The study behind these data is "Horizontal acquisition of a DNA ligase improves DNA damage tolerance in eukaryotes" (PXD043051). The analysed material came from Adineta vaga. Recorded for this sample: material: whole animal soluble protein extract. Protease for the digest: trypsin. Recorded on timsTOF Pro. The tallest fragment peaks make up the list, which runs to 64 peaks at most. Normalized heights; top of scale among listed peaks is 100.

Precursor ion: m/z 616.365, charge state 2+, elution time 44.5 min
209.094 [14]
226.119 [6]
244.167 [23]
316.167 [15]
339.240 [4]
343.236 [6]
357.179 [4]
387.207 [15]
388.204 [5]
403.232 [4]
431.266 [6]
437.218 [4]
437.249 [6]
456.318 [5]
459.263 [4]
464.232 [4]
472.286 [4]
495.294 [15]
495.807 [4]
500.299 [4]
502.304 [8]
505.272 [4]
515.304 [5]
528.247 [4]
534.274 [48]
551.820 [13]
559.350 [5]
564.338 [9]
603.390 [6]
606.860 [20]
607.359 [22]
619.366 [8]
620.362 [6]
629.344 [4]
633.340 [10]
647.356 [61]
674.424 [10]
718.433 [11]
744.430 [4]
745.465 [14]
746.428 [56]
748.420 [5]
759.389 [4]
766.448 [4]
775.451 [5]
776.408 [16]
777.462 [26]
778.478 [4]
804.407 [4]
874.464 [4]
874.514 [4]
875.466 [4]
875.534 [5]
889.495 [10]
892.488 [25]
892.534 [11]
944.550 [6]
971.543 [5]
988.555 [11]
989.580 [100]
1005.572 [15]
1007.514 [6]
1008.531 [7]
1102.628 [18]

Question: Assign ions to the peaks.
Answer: y9 at 989.580, PFAAFI internal at 647.356, PFAAF internal at 534.274, y2 at 244.167, p-H2O^2+ at 607.359, b7 at 776.408, PFAA internal at 387.207, y9^2+ at 495.294, PFA internal at 316.167, y7 at 745.465, b9 at 988.555, y8 at 892.534, y6 at 674.424, b8 at 889.495, y3 at 343.236, b2-NH3 at 226.119, y5 at 603.390, AFIV internal at 431.266, y4 at 456.318, a7 at 748.420, y10^2+ at 559.350, b9-NH3 at 971.543, b6 at 629.344, AAFI internal at 403.232, FAAF internal at 437.218, b7-NH3 at 759.389

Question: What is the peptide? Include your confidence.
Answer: NKPFAAFIVPK [99%]

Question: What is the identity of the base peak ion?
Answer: mz=989.580; ion=y9; description=the last 9 residues (PFAAFIVPK), charge 1+